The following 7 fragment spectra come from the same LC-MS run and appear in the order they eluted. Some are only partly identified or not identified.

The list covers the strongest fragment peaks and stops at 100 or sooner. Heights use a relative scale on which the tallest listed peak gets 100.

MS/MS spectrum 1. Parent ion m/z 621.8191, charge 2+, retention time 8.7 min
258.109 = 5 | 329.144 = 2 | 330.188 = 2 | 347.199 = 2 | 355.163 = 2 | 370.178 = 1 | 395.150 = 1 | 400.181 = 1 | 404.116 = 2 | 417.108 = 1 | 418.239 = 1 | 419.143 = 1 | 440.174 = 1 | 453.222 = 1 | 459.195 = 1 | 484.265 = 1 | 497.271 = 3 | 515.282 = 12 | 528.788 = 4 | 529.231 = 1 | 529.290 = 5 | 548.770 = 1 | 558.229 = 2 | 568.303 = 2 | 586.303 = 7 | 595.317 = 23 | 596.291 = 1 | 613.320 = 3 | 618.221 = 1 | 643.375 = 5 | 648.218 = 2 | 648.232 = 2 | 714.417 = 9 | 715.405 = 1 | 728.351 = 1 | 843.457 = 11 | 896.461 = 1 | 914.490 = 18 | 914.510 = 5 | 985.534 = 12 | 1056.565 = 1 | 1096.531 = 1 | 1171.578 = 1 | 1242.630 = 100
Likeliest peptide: ADAAAEAKPAAEK
Probability correct: 99%
Fragment annotation: 1242.630 is p, 914.490 is y9, 985.534 is y10, 515.282 is y5, 843.457 is y8, 714.417 is y7, 586.303 is y12++, 643.375 is y6, 258.109 is b3, 529.290 is y11++ iso1, 528.788 is y11++, 497.271 is y5-H2O, 347.199 is y3, 329.144 is b4, 1056.565 is y11, 529.231 is b6, 400.181 is b5, 728.351 is b8, 896.461 is b10, 548.770 is b12++, 1096.531 is b12, 1171.578 is y12, 484.265 is y10-H2O++

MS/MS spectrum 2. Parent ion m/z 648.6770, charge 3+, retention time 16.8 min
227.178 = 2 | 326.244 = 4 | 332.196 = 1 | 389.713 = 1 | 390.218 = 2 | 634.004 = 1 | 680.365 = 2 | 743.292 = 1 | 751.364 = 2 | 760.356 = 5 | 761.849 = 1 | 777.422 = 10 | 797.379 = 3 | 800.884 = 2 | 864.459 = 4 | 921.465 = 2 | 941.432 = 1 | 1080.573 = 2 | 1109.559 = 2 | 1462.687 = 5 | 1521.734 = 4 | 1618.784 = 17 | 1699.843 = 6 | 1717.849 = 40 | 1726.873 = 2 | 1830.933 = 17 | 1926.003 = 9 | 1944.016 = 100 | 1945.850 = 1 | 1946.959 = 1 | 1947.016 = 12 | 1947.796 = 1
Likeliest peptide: IIVVGHTDTSGSPK[+57.0215]YNAK
Probability correct: 70%
Fragment annotation: 1944.016 is p, 1717.849 is y16, 1830.933 is y17, 1618.784 is y15, 777.422 is y6, 1699.843 is y16-H2O, 1462.687 is y13, 760.356 is y14++, 864.459 is y7, 326.244 is b3, 1109.559 is y10, 800.884 is y15-H2O++, 1080.573 is b11, 680.365 is y5, 227.178 is b2, 1726.873 is b16, 921.465 is y8, 751.364 is y14-H2O++, 332.196 is y3

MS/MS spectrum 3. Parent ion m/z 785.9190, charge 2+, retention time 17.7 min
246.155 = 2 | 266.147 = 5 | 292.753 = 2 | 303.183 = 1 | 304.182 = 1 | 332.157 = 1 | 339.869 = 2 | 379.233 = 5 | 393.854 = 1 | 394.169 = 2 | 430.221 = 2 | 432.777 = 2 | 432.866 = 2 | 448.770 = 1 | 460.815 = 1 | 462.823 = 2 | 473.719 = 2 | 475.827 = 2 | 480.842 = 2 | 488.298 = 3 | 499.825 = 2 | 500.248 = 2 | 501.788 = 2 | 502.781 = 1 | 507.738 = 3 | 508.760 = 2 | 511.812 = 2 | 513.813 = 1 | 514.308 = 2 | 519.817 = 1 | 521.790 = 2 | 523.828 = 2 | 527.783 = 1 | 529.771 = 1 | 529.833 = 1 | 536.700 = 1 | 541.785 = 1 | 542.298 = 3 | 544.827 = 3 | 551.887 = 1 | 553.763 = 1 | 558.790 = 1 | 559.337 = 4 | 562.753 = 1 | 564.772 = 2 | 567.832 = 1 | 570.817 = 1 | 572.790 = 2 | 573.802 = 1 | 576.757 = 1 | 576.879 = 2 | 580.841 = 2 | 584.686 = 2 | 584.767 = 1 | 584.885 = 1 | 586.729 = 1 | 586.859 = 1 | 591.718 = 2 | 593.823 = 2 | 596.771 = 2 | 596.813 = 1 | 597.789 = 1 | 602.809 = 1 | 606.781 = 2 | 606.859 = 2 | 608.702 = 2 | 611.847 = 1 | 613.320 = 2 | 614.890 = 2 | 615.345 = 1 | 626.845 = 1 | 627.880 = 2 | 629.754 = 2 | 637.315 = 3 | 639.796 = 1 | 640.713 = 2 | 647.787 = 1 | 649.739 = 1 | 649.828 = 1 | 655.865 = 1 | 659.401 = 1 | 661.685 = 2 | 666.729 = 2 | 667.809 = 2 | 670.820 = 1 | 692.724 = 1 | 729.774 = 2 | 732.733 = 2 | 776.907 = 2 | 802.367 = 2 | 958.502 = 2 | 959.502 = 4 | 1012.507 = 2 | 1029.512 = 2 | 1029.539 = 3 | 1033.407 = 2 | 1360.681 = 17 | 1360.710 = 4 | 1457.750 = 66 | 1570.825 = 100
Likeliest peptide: LPPAYAGDQVAK[+57.0215]GAR
Probability correct: 90%
Fragment annotation: 1570.825 is p, 1457.750 is y14, 379.233 is b4, 559.337 is y5, 1360.710 is y13, 488.298 is y4, 542.298 is b5, 1029.539 is y10, 500.248 is internal-PPAYA, 958.502 is y9, 1012.507 is b10, 246.155 is y2, 776.907 is p-H2O++, 596.813 is y11++, 303.183 is y3

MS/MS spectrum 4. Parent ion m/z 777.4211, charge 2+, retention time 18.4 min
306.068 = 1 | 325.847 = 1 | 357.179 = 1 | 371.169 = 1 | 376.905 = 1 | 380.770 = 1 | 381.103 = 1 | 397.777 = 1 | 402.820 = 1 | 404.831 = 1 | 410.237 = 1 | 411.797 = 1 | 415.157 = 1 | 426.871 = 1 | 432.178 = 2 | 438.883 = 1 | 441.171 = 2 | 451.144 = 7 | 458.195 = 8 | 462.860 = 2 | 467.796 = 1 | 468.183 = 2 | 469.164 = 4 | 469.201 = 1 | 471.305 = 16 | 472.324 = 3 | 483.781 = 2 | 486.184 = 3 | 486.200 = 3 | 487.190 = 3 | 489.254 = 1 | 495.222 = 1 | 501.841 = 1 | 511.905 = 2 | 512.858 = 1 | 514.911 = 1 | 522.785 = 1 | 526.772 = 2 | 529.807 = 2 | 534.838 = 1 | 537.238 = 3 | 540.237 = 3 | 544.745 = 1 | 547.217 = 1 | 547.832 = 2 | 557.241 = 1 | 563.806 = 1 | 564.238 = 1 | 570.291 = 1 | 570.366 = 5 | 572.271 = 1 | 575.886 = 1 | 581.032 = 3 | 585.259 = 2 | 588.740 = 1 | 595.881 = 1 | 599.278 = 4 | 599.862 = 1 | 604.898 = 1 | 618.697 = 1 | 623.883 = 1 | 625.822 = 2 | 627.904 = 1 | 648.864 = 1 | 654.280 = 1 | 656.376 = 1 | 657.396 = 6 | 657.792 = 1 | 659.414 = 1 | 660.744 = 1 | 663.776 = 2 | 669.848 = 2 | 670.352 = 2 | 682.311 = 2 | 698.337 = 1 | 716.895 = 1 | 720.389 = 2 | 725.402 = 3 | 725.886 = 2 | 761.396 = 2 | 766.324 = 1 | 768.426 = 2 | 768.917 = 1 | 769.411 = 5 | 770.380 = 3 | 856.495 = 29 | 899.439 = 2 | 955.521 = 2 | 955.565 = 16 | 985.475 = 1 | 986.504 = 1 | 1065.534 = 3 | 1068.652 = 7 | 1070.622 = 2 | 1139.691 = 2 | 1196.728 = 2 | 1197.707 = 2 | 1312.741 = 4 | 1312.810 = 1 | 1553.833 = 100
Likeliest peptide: NQN[+0.9840]GAIVAQSVPKAR
Probability correct: 85%
Other contenders: NQ[+0.9840]NGAIVAQSVPKAR - 5%; N[+0.9840]QNGAIVAQSVPKAR - 5%
The doubt is over which residue is modified.
Fragment annotation (first sequence): 1553.833 is p, 856.495 is y8, 955.565 is y9, 471.305 is y4, 1068.652 is y10, 657.396 is y6, 570.366 is y5, 599.278 is b6, 469.164 is b5-NH3, 1065.534 is b11-H2O, 486.200 is b5, 670.352 is a7, 1196.728 is y12, 720.389 is y14++, 768.426 is p-H2O++, 1139.691 is y11, 468.183 is b5-H2O, 698.337 is b7, 357.179 is internal-N[+0.9840]GAI, 415.157 is b4, 656.376 is y13++, 534.838 is y10++, 768.917 is p-NH3++

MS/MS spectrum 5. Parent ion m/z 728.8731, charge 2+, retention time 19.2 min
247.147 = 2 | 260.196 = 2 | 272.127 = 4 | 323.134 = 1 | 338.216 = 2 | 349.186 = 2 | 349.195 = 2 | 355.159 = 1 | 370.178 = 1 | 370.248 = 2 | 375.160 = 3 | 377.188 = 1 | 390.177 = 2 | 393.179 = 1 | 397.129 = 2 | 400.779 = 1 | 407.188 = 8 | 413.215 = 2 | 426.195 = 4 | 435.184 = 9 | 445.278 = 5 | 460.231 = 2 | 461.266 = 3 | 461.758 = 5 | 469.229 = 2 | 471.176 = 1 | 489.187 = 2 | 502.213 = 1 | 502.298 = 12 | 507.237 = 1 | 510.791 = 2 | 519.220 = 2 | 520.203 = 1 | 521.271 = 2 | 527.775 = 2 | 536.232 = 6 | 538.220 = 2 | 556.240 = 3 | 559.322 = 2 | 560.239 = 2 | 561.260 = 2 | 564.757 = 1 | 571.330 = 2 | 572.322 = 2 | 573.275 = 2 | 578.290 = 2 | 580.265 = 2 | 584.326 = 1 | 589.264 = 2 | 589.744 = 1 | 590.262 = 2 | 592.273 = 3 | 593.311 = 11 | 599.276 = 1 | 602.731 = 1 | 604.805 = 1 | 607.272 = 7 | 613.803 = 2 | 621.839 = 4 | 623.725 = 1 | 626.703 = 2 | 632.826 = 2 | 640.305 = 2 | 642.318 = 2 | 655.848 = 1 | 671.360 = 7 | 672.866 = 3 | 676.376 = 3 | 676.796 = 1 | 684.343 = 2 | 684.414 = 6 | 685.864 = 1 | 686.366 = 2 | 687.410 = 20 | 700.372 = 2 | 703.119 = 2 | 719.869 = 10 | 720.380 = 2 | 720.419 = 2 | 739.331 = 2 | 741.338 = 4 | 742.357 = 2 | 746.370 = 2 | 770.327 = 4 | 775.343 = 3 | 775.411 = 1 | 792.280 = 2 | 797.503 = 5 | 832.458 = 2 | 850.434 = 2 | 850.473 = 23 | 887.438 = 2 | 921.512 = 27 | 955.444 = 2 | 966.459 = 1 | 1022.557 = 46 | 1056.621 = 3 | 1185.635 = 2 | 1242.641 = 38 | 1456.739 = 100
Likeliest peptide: DVGYTAYK[+57.0215]GGQIK
Probability correct: 75%
Fragment annotation: 1456.739 is p, 1022.557 is y9, 1242.641 is y11, 921.512 is y8, 850.473 is y7, 687.410 is y6, 502.298 is y5, 593.311 is y10++, 719.869 is p-H2O++, 435.184 is b4, 407.188 is a4, 607.272 is b6, 671.360 is y12++, 536.232 is b5, 445.278 is y4, 770.327 is b7, 272.127 is b3, 461.266 is y8++, 260.196 is y2, 521.271 is internal-TAYK[+57.0215], 349.186 is internal-YK[+57.0215], 469.229 is b8-H2O++, 955.444 is b8, 1185.635 is y10, 589.264 is b6-H2O, 599.276 is b11++

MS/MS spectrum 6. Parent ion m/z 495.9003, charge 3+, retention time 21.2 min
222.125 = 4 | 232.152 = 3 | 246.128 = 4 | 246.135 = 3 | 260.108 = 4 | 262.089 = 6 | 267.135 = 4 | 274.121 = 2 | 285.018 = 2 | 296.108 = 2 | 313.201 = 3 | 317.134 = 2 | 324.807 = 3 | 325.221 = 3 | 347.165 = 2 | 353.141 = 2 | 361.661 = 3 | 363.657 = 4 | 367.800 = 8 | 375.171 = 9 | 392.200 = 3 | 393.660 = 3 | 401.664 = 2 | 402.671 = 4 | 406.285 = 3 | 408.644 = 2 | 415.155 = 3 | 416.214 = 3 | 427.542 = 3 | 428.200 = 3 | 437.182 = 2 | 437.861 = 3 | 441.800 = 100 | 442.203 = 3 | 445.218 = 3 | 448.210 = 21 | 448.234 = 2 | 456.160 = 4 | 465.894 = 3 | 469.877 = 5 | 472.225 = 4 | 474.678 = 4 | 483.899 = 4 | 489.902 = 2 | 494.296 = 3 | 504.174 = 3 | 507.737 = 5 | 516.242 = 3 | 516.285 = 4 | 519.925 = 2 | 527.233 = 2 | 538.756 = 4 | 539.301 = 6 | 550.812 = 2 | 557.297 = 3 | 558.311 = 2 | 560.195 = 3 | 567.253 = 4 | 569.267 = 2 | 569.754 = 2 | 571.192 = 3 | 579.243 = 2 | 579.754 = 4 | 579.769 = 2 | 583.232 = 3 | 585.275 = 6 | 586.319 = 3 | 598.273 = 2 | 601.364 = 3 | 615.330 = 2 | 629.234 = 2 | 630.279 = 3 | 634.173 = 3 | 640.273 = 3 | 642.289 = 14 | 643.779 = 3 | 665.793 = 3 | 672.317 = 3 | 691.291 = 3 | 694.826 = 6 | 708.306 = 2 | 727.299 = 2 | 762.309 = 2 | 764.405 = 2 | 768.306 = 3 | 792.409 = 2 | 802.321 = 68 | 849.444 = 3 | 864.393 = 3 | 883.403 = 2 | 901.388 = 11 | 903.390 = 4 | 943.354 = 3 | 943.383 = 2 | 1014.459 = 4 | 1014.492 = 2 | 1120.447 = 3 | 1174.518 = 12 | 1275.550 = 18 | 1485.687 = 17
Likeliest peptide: PLTC[+57.0215]IVC[+57.0215]GHTDGR
Probability correct: 99%
Fragment annotation: 802.321 is y7, 448.210 is y4, 1275.550 is y11, 1485.687 is p, 642.289 is y6, 1174.518 is y10, 901.388 is y8, 694.826 is y12++, 585.275 is y5, 507.737 is y9++, 567.253 is y5-H2O, 472.225 is b4, 456.160 is internal-C[+57.0215]GHT, 442.203 is y8-H2O++, 401.664 is y7++, 1014.492 is y9, 579.243 is y10-NH3++, 883.403 is b8-H2O, 489.902 is p-H2O+++, 347.165 is y3

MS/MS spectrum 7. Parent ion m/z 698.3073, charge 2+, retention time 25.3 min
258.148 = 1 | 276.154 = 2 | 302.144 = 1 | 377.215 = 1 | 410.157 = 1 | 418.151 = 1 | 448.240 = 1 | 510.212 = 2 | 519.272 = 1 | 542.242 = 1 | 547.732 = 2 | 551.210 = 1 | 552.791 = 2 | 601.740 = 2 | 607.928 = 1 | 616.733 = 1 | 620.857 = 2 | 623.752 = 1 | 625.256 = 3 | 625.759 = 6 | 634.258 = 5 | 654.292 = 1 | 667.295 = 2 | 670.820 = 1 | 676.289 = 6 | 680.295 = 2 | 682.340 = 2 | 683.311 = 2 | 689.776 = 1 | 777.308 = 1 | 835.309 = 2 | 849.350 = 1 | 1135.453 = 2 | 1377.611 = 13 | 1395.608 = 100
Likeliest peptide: IFSGGVDYAATEK plus a calcium ion in place of two protons (+37.947 Da), site not determined
Probability correct: 40%
Fragment annotation: 1395.608 is p, 682.340 is y6, 835.309 is y7, 276.154 is y2, 1135.453 is y11, 448.240 is y4, 519.272 is y5, 258.148 is y2-H2O

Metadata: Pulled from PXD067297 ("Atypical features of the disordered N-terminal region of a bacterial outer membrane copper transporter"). Sample: Caulobacter vibrioides NA1000. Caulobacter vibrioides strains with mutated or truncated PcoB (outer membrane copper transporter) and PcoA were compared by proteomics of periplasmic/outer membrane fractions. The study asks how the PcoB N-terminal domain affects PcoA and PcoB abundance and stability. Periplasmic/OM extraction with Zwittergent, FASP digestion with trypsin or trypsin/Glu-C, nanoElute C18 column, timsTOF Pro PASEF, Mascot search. Sample details: strain: NA1000; medium: PYE. Proteins were digested with trypsin. Mass spectrometer used: timsTOF Pro.